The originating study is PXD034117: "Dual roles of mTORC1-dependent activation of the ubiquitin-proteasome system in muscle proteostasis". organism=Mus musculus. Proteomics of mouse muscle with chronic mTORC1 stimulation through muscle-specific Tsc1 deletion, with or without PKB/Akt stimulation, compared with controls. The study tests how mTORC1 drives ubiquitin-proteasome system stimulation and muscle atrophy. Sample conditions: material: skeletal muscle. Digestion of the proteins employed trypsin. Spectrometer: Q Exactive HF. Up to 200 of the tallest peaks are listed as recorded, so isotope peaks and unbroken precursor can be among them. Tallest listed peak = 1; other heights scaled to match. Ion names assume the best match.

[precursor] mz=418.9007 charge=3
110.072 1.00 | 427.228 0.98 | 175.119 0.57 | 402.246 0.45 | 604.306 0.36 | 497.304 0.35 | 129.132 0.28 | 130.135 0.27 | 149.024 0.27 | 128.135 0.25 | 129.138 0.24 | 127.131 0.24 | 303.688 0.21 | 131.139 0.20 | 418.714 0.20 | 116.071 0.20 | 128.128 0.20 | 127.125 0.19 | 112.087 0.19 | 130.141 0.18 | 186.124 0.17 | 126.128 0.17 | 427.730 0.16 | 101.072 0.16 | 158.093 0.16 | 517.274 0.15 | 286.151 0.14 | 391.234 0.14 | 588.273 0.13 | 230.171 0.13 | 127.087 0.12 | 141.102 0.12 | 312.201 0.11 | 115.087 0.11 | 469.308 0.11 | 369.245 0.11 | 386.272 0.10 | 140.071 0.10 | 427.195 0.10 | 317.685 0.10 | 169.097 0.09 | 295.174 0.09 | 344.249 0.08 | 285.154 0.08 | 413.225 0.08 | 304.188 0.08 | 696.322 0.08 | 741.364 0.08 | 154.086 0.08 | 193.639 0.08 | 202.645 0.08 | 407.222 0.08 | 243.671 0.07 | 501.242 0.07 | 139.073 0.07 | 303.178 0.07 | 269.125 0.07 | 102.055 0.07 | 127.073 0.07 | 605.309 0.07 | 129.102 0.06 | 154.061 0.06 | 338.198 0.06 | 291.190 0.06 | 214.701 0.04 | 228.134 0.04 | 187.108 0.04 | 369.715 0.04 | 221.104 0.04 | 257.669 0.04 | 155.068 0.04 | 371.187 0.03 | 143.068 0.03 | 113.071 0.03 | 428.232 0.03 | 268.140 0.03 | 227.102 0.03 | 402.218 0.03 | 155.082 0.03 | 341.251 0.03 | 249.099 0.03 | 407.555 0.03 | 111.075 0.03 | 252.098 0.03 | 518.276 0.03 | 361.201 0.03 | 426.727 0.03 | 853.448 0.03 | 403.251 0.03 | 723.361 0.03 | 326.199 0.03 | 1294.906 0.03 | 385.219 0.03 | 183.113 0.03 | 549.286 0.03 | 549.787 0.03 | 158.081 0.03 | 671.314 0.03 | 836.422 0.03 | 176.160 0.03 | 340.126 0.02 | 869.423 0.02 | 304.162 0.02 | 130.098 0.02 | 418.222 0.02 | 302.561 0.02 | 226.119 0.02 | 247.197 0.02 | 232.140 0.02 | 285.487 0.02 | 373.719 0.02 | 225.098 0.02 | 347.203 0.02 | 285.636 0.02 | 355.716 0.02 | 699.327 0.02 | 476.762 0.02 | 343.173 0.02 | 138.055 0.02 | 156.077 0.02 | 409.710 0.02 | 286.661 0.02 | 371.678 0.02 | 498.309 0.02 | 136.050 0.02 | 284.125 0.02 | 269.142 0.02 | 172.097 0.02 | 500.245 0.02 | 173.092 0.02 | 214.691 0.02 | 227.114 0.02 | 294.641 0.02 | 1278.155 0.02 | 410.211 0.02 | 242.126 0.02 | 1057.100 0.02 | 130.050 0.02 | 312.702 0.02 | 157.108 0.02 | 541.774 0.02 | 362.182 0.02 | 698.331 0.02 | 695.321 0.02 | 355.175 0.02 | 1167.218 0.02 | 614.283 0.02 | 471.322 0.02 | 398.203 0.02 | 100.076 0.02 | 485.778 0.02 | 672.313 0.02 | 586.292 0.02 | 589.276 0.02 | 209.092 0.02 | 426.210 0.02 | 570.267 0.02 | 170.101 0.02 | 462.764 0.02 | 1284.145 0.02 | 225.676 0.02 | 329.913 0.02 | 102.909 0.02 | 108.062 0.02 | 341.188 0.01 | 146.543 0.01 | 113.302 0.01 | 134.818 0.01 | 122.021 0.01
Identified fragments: 101.072 immonium Q, 110.072 immonium H, 111.075 immonium H 13C, 112.087 immonium R-NH3, 126.128 reporter ion, 127.125 reporter ion, 127.131 reporter ion, 128.128 reporter ion, 128.135 reporter ion, 129.132 reporter ion, 129.138 reporter ion, 130.135 reporter ion, 130.141 reporter ion, 131.139 reporter ion, 157.108 y1-H2O, 158.093 y1-NH3, 175.119 y1, 193.639 b1²⁺, 225.098 int. HS, 228.134 int. VQ, 230.171 whole tag, 257.669 b2²⁺, 286.151 y2-NH3, 303.178 y2, 317.685 b3-NH3²⁺, 326.199 b3²⁺, 340.126 int. HSD, 361.201 b4-NH3²⁺, 362.182 y6-H2O²⁺, 369.715 b4²⁺, 371.187 y6²⁺, 385.219 y3-NH3, 386.272 b1, 402.246 y3, 403.251 y3 13C, 413.225 precursor-NH3³⁺, 426.210 y7-H2O²⁺, 427.228 b5²⁺, 427.730 b5²⁺ 13C, 428.232 b5²⁺ 13C2, 476.762 b6²⁺, 497.304 b2-NH3, 498.309 b2-NH3 13C, 500.245 y4-NH3, 517.274 y4, 518.276 y4 13C, 586.292 y5-H2O, 604.306 y5, 605.309 y5 13C, 723.361 y6-H2O, 741.364 y6, 836.422 b5-NH3, 853.448 b5, 869.423 y7
Match: (tmt)-RQHSDVQR
Assignment confidence: firm
Runners-up: none in contention
Elemental formula: C48[13C]4H88N19[15N]O16; Monoisotopic mass: 1253.6792 Da; Share of listed intensity explained: 60%; Cleavages seen: 7 of 7; Source protein: NAD-dependent protein lipoamidase sirtuin-4, mitochondrial (Sirt4, Q8R216); Residues: 312-319; Precursor neutral mass: 1253.680 Da